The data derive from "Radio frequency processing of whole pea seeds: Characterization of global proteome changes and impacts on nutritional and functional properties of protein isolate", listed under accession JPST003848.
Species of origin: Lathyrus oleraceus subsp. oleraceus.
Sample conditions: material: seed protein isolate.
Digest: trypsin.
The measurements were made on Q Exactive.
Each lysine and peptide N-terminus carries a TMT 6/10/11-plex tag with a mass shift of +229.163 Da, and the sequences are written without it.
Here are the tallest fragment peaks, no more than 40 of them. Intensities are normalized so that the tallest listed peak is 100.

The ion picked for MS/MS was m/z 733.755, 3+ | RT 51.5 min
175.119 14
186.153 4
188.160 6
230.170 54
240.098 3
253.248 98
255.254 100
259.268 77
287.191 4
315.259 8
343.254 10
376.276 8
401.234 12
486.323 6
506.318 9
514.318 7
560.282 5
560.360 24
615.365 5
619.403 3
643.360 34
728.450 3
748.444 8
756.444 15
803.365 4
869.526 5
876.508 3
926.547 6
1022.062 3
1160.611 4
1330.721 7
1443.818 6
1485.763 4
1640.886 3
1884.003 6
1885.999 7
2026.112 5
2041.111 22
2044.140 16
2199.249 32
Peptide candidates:
* GNLELLGLKNEQQER (0.99)
Elemental formula: C89[13C]8H165N25[15N]2O30 | Monoisotopic mass: 2198.2425 Da | Matched intensity: 34% | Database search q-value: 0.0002 | Measured neutral mass: 2198.243 Da
Peak annotations: {"y1": 175.119, "tag ion": 230.170, "b1": 287.191, "b2": 401.234, "a3": 486.323, "b3": 514.318, "y4": 560.282, "a4": 615.365, "b4": 643.360, "a5": 728.450, "b5": 756.444, "y6": 803.365, "b6": 869.526, "b7": 926.547, "y7": 1160.611, "y9": 1330.721, "y10": 1443.818, "prec": 2199.249}